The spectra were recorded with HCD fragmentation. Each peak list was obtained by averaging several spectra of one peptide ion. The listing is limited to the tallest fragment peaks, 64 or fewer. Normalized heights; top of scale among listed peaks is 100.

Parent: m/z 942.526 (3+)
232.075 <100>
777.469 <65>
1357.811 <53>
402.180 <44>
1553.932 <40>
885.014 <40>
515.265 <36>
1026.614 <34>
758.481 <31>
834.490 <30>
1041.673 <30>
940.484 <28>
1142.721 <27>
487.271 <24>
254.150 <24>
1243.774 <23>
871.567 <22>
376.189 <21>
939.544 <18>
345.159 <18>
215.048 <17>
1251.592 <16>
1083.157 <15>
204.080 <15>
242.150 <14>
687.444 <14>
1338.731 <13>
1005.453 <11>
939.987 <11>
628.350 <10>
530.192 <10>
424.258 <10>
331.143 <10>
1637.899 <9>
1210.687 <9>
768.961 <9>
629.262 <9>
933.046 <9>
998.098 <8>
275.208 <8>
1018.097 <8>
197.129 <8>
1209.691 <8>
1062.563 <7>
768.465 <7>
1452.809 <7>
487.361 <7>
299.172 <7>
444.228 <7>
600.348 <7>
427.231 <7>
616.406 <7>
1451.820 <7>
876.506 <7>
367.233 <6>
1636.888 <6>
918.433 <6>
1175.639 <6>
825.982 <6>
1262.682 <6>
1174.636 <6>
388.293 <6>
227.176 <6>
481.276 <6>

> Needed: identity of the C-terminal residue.
That is lysine (K).

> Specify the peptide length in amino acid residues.
27 residues in total.

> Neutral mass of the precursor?
M = (m/z − 1.00728) × 3 = 2824.556 Da.

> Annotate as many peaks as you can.
275.208 (y2), 388.293 (y3), 487.361 (y4), 616.406 (y5), 687.444 (y6), 758.481 (y7), 871.567 (y8), 1041.673 (y10), 1142.721 (y11), 1243.774 (y12), 1357.811 (y13), 1553.932 (y15), 777.469 (y15++), 834.490 (y16++), 885.014 (y17++), 998.098 (y19++), 1026.614 (y20++), 1083.157 (y21++), 331.143 (b6++), 768.465 (y15-H2O++), 768.961 (y15-NH3++), 825.982 (y16-NH3++), 876.506 (y17-NH3++), 933.046 (y18-NH3++), 1018.097 (y20-NH3++), 197.129 (int PV), 227.176 (int II), 345.159 (int ACIG)

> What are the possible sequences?
TC[+57.0215]PKACIGIITNPVNTTVAIAAEVLKK
Match probability: 0.99